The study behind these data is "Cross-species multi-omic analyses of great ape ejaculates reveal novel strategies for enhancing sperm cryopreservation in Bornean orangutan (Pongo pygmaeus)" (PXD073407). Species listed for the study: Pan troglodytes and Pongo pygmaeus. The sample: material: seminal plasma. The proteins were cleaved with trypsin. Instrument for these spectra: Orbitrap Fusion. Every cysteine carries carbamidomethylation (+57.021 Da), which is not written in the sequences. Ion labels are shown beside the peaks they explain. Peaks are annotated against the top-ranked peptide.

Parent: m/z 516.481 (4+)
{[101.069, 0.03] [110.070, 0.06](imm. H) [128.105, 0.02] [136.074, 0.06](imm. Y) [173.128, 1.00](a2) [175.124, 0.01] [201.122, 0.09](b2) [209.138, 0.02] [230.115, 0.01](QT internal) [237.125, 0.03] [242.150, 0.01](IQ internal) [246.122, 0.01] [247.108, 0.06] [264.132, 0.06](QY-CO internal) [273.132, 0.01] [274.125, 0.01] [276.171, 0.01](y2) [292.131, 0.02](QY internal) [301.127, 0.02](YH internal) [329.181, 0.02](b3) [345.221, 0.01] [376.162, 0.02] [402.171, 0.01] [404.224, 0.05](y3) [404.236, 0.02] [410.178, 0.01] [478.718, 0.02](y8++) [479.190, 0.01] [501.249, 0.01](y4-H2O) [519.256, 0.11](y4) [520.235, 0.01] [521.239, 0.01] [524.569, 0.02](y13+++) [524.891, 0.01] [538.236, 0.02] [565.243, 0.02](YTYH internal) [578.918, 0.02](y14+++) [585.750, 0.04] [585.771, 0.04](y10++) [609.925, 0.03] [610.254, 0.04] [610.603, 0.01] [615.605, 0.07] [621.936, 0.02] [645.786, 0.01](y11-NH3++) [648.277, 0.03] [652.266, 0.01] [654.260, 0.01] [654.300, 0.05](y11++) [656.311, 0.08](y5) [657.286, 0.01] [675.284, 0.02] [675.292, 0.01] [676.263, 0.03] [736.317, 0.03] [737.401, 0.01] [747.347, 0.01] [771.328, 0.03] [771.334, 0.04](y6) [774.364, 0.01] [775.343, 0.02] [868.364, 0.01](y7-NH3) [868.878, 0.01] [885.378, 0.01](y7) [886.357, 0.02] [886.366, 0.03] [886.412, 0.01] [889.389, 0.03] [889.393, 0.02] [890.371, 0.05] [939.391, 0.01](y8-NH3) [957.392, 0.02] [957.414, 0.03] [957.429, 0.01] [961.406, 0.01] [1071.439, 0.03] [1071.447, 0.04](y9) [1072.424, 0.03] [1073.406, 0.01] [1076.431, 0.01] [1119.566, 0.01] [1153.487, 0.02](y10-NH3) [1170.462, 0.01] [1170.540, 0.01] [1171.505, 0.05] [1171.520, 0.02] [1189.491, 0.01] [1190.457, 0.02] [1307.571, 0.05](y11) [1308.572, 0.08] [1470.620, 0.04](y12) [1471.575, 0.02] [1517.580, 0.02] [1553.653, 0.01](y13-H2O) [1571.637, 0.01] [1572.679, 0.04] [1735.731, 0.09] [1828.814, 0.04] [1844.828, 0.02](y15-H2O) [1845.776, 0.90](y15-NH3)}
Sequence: SIQYTYHVDANDHDQTR (prob. 0.99)
Calculated monoisotopic mass: 2061.9140 Da | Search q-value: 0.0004 | Precursor neutral mass: 2061.895 Da | Order not fixed by the main ion series: S1-I2, T16-R17